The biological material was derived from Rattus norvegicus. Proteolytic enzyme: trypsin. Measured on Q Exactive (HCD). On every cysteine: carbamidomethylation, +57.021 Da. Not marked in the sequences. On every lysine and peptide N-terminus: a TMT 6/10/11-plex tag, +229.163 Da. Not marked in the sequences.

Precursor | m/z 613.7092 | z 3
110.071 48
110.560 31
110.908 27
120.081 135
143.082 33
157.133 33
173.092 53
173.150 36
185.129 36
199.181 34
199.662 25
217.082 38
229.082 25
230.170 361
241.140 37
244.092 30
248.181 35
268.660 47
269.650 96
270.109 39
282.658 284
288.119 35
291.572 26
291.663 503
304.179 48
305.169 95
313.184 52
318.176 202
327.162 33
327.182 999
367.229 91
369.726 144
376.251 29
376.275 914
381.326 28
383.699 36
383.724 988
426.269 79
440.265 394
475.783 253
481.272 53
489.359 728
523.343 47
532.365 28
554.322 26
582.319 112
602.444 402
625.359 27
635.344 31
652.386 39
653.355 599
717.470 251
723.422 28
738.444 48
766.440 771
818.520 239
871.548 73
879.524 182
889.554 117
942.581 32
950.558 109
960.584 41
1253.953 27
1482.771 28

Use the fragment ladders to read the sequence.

The precursor has m/z 613.7092 and charge 3+, which gives a neutral mass of 1838.106 Da.

y ions, from the C-terminus, starting at water plus a proton (19.018):
y1 376.275: +357.257 = K(+229.16)
y2 489.359: +113.084 = L/I
y3 602.444: +113.085 = L/I
y4 717.470: +115.026 = D
y5 818.520: +101.050 = T
y6 889.554: +71.034 = A
y7 960.584: +71.030 = A
Subtracting the last y ion from MH+: 878.53 = an open gap

Series: b; read from: N-terminus; start: a proton (1.007):
b1 367.229: +366.222 = H with the terminal +229.16
b2 481.272: +114.043 = N
b3 582.319: +101.047 = T
b4 653.355: +71.036 = A
b5 766.440: +113.085 = L/I
b6 879.524: +113.084 = L/I
b7 950.558: +71.034 = A

Peptide: HNTALLAATDLLK | calculated mass: 1838.103 Da. Note that the steps do not separate L from I.

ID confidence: high, 99%
Explained peaks: 327.18: b4²⁺, 383.72: b5²⁺, 376.28: y1, 766.44: b5, 489.36: y2, 653.36: b4, 291.66: b3²⁺, 602.44: y3, 440.27: b6²⁺, 230.17: whole tag, 282.66: b3-H2O²⁺, 475.78: b7²⁺, 717.47: y4, 818.52: y5, 318.18: b4-H2O²⁺, 879.52: b6, 889.55: y6, 582.32: b3, 950.56: b7, 367.23: b1, 871.55: y6-H2O, 173.09: internal TA, 481.27: b2, 738.44: a5, 110.07: Imm-H, 960.58: y7, 270.11: internal ATD-H2O, 217.08: internal TD, 241.14: b2²⁺, 185.13: internal AL, 288.12: internal ATD, 143.08: internal AA, 157.13: internal AL-CO, 942.58: y7-H2O, 635.34: b4-H2O, 723.42: b12-H2O²⁺, 625.36: a4, 554.32: a3